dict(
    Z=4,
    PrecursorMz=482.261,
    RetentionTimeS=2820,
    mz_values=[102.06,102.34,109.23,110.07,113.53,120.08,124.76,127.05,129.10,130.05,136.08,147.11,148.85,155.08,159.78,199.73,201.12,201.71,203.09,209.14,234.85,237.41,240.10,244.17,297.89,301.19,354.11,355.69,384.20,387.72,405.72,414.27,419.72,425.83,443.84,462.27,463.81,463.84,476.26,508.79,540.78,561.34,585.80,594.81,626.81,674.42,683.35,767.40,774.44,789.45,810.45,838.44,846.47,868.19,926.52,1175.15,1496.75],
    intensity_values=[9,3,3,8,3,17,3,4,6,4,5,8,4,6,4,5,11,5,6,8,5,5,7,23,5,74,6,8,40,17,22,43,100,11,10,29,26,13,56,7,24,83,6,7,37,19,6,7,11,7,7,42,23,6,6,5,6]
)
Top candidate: HVRVM[Oxidation]AGALEGDIFIGPK (very strong, 99%)
Modified residues: oxidation on M5 | Elemental formula: C86H140N24O24S | Calculated monoisotopic mass: 1925.0193 Da | Matched intensity: 72% | Bonds covered: 12 of 17 | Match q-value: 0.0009 | Protein: Alpha-centractin (ACTR1A, P61163) | Protein positions: 44-61 | Protein's organism: Homo sapiens | Residues whose order the peaks leave open: H1-A6
Assigned peaks: {"imm E": 102.06, "imm H": 110.07, "imm F": 120.08, "y1-H2O": 129.10, "y1": 147.11, "internal-GP": 155.08, "a2": 209.14, "y2": 244.17, "y3": 301.19, "b6²⁺": 355.69, "b7²⁺": 384.20, "y4": 414.27, "b8²⁺": 419.72, "b9²⁺": 476.26, "b10²⁺": 540.78, "y5": 561.34, "b12²⁺": 626.81, "y6": 674.42, "b13²⁺": 683.35, "b7": 767.40, "b8-CH4SO": 774.44, "y7": 789.45, "a8": 810.45, "b8": 838.44, "y8": 846.47}

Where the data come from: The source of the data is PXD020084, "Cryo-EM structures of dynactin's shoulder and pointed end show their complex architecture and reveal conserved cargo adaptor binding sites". Biological source: Homo sapiens. The sample: run type: fraction series; material: purified dynactin complex from brain; treatment: BS3 crosslinking; dose: 1.5 mM BS3; time: 2 hours crosslinking at 4 °C; extract: strong cation exchange crosslink enrichment; fraction: SCX fractions 22-23. Proteolysis: trypsin. Acquisition instrument: Orbitrap Fusion Lumos.